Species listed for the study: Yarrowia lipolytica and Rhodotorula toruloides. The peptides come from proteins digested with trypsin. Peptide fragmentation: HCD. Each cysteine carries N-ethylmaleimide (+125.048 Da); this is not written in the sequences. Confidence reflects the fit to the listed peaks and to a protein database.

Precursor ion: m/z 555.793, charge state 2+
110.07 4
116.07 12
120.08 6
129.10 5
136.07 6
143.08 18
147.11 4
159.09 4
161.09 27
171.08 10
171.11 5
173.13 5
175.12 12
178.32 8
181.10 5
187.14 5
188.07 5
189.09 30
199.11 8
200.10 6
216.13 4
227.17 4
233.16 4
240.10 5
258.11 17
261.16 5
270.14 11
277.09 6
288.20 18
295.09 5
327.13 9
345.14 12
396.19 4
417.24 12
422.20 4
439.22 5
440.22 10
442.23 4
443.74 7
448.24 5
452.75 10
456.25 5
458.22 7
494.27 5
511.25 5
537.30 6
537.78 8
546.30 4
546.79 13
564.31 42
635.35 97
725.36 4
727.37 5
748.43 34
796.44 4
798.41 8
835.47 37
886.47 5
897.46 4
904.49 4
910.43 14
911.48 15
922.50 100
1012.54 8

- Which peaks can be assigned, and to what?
  175.12 is y1+ | 288.20 is y2+ | 417.24 is y3+ | 564.31 is y4+ | 635.35 is y5+ | 748.43 is y6+ | 835.47 is y7+ | 922.50 is y8+ | 189.09 is b2+ | 904.49 is y8-H2O+ | 452.75 is y8-H2O++ | 171.08 is b2-H2O+ | 258.11 is b3-H2O+ | 345.14 is b4-H2O+ | 458.22 is b5-H2O+ | 161.09 is a2+ | 546.79 is parent-H2O++ | 120.08 is F immonium

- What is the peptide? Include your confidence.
  STSSLAFEIR (99%)